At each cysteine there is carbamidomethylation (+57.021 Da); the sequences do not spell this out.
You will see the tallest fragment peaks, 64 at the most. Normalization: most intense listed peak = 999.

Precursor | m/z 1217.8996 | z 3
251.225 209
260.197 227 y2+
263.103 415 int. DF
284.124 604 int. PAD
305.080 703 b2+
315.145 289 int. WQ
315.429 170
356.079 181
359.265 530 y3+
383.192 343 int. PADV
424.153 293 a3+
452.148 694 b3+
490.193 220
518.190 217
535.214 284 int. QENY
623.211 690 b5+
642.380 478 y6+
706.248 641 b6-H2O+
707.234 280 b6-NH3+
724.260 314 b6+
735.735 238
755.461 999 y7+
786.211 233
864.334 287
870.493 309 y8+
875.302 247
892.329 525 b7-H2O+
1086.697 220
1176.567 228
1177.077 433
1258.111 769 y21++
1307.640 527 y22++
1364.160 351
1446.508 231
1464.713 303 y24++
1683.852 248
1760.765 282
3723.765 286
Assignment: (ac)-M(ox)DFNGTWQVYAQENYEEFLRAMDLPADVIK
Estimated confidence: high, 90%
Modifications: acetylation on the N-terminus and oxidation on M1; Precursor error: +2.0 ppm; Bonds covered: 11 of 29; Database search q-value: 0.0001

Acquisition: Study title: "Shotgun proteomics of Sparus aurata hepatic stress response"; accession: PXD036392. The sample originates from Sparus aurata. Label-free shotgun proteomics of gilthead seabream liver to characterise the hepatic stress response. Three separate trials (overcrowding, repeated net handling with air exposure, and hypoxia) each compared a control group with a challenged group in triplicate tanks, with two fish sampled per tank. Conditions of this sample: material: liver; trial: overcrowding; time: 54 days. Digestion protease: trypsin. MS/MS acquired on Q Exactive.